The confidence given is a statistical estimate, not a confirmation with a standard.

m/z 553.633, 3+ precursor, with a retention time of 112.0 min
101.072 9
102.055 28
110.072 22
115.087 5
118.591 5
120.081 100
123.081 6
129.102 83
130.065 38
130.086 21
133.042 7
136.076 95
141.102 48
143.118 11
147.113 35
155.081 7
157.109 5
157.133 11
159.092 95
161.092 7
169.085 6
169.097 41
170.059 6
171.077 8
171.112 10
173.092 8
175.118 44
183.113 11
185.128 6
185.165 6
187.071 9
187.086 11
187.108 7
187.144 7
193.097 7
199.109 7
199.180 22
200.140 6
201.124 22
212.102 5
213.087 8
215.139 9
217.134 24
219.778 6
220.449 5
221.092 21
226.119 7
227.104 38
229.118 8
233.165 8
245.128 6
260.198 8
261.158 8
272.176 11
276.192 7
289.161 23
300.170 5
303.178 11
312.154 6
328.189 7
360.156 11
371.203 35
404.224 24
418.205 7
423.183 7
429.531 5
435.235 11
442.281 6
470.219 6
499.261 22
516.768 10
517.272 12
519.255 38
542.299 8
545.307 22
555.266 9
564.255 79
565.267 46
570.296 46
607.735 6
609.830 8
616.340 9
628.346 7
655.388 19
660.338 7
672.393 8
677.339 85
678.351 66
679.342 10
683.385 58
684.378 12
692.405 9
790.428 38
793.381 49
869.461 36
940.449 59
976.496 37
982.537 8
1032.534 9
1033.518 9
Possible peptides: {"(+42.01)-VPRRAPFDLFENR": 0.99}
Formula: C75H115N23O20
Theoretical neutral mass: 1657.8689 Da
Share of listed intensity explained: 24%
Protein: Heat shock protein HSP 90-alpha (HSP90AA1, P07900)
Residues: 343-355
Species: Homo sapiens
Neutral mass: 1657.877 Da
Fragment annotation: 120.08 -> imm F, 678.35 -> y5, 940.45 -> y7, 793.38 -> y6, 565.27 -> y4, 175.12 -> y1, 519.26 -> y8++, 102.06 -> imm E, 289.16 -> y2, 303.18 -> b5-NH3++, 360.16 -> int PFD, 660.34 -> y5-H2O, 418.21 -> y3, 157.11 -> y1-H2O

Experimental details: In terms of species, the sample is from Homo sapiens. Recorded for this sample: strain: primary erythroid progenitor (CFU-E) cells; material: whole cell lysate; clinical group: healthy donor; treatment: unstimulated, growth factor deprived; method: label-free LC-MS/MS, Q Exactive. MS/MS fragmentation: HCD.